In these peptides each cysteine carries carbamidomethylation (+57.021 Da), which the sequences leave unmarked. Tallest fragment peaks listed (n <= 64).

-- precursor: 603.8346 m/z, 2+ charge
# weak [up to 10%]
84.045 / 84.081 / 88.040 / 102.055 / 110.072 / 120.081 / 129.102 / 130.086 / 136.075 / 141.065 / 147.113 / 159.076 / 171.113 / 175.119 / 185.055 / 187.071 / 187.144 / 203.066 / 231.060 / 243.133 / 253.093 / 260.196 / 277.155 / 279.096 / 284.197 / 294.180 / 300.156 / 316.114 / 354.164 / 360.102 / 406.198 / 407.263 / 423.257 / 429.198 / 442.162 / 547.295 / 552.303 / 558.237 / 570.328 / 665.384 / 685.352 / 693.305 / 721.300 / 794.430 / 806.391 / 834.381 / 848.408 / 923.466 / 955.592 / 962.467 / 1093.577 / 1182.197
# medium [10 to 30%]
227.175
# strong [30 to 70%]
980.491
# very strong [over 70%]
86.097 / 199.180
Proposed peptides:
1. LLGEEIEYLK - very high
Modifications: none | From protein: Outer kinetochore KNL1 complex subunit KNL1 (KNL1, Q8NG31) | Residues: 2238-2247 | Protein's organism: Homo sapiens | Precursor neutral mass: 1205.655 Da
Assignments: 147.113 is y1, 260.196 is y2, 423.257 is y3, 552.303 is y4, 665.384 is y5, 794.430 is y6, 923.466 is y7, 980.491 is y8, 1093.577 is y9, 547.295 is y9(2+), 227.175 is b2, 284.197 is b3, 129.102 is y1-H2O, 130.086 is y1-NH3, 962.467 is y8-H2O, 199.180 is a2, 159.076 is internal GE-CO, 171.113 is internal LG, 187.071 is internal GE, 243.133 is internal EI, 277.155 is internal YL, 300.156 is internal LGE, 316.114 is internal GEE, 406.198 is internal IEY, 429.198 is internal LGEE, 84.045 is E-H2O immonium, 84.081 is K-NH3 immonium, 86.097 is L/I immonium, 102.055 is E immonium, 136.075 is Y immonium

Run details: The sample under study is from Homo sapiens. Experimental condition: strain: K562; treatment: none (nuclear proteome); extract: nuclear extract, FASP digest; method: label-free, SAX fractionation; fraction: SAX pH 3. The sample was digested using trypsin. The method of fragmentation was HCD.